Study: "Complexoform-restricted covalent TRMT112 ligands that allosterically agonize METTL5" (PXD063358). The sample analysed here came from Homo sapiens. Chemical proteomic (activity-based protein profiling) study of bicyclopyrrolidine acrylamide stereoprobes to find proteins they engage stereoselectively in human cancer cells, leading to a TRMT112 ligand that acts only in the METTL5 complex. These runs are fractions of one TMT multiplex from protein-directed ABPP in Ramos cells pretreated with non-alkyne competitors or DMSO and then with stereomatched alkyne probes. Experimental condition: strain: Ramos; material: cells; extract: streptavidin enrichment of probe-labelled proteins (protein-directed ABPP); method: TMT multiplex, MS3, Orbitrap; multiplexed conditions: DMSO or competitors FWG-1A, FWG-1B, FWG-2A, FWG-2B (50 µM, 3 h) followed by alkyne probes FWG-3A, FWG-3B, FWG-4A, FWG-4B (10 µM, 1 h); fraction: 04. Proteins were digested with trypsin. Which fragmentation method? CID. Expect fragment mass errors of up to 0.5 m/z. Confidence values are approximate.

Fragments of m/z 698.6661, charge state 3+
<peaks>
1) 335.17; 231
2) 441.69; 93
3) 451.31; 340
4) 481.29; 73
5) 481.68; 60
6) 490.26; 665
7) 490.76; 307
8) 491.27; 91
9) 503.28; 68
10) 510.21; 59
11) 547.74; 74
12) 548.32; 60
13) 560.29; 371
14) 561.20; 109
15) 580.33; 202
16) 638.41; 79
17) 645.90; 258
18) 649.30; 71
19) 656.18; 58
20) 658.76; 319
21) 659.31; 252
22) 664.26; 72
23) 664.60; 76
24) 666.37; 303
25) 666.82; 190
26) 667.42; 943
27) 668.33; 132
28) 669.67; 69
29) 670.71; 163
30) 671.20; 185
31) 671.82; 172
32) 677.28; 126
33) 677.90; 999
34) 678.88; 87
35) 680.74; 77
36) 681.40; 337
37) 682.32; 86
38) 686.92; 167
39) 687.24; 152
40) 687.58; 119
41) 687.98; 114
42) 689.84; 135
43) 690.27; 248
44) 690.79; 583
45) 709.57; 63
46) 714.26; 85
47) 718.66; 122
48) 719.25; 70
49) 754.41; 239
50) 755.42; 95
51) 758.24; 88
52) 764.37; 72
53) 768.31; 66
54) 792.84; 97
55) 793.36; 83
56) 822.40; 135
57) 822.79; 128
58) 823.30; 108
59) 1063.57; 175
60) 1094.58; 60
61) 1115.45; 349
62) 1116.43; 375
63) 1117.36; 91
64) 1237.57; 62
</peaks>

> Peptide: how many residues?
Number of residues: 18.

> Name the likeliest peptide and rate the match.
#1 YGC(cam)EGPSHGGLPGASSEK(tmtpro) (99%)

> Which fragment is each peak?
441.69 (y6²⁺), 451.31 (y1), 490.26 (y7²⁺), 510.21 (b4), 580.33 (y2), 649.30 (y3-H2O), 664.26 (b6), 667.42 (y3), 668.33 (y3+i), 671.20 (b14²⁺), 714.26 (b15²⁺), 754.41 (y4), 755.42 (y4+i), 758.24 (b16²⁺), 764.37 (y13²⁺), 792.84 (y14²⁺), 822.40 (b17²⁺), 1115.45 (b11)

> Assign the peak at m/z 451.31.
The peak at m/z 451.31 belongs to y1, i.e. the last residue (K), charge 1+.

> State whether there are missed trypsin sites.
None present.